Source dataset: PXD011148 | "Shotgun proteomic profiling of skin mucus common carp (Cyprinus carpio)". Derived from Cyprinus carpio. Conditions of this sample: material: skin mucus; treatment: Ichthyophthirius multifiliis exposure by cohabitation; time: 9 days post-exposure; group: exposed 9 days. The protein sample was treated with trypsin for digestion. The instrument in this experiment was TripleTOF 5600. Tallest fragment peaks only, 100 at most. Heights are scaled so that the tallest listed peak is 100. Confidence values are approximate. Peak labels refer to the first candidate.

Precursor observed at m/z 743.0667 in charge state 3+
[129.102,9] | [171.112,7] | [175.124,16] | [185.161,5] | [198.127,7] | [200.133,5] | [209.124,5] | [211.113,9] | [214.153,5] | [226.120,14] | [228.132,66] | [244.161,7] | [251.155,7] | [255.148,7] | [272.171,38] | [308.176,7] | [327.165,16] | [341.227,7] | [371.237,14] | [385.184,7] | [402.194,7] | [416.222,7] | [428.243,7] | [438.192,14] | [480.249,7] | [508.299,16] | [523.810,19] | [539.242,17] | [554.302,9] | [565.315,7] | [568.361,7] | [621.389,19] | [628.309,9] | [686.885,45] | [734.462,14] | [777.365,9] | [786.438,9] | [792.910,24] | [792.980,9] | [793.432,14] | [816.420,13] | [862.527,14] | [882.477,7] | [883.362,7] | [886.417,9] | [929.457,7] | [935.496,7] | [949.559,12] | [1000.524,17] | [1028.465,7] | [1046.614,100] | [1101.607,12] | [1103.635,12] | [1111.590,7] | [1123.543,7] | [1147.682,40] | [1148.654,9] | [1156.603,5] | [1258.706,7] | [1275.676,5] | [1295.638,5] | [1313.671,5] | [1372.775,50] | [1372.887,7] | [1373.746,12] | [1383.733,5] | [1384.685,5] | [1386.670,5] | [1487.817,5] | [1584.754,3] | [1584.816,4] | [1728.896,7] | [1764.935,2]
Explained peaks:
mz,ion
272.171,y2+
371.237,y3+
508.299,y4+
621.389,y5+
734.462,y6+
862.527,y8+
949.559,y9+
1046.614,y10+
523.810,y10++
1372.775,y13+
686.885,y13++
1487.817,y14+
1000.524,y19++
228.132,b2+
428.243,b4+
255.148,y2-NH3+
1258.706,y12-NH3+
226.120,internal QP
327.165,internal PQT
Shortlist:
  VQISSQPDPQTPSGALIHVPR	high
Modified residues: none; Theoretical neutral mass: 2226.1757 Da; Mass error: +1.2 ppm; Matched intensity: 51%; Bond coverage: 12 of 20; Stretches of unproven order: V1-Q2, I3-S4, S5-P7, P9-T11, G14-A15, P20-R21